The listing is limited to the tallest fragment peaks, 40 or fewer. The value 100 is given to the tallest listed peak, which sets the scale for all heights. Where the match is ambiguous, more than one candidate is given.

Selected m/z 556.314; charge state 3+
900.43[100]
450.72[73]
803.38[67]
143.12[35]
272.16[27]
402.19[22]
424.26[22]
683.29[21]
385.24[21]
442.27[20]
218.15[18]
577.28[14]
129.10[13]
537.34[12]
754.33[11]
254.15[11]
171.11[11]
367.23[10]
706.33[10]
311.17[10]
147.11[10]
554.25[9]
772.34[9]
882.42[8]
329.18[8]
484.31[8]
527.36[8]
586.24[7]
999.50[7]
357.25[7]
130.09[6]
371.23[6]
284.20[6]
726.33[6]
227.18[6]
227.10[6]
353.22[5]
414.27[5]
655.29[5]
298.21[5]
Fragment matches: 147.11 y1 +K | 218.15 y2 +A | 577.28 y5 +TEE | 706.33 y6 +E | 803.38 y7 +P | 402.19 y7^2 | 900.43 y8 +P | 450.72 y8^2 | 999.50 y9 +V | 171.11 b2 +GI | 284.20 b3 +I | 371.23 b4 +S | 442.27 b5 +A | 129.10 y1-18 | 130.09 y1-17 | 329.18 y3-18 | 882.42 y8-18 | 353.22 b4-18 | 424.26 b5-18 | 537.34 b6-18 | 143.12 a2 | 414.27 a5 | 227.10 PE internal | 227.18 II internal | 254.15 ISA-18 internal | 272.16 ISA internal | 298.21 ALL internal | 385.24 IISA internal | 554.25 PPETE internal | 586.24 PETEE internal | 683.29 PPETEE internal
Top hit: GIISALLVPPETEEAK
P(correct): 99%
Modified residues: none
Formula: C75H127N17O25
Bond coverage: 11 of 15
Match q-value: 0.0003
Order not shown by the fragments: G1-I2, T12-E14

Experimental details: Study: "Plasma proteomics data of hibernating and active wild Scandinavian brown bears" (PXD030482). Sample origin: Ursus arctos arctos. The peptides come from proteins digested with trypsin. Fragment spectra were generated by HCD and measured on Q Exactive HF.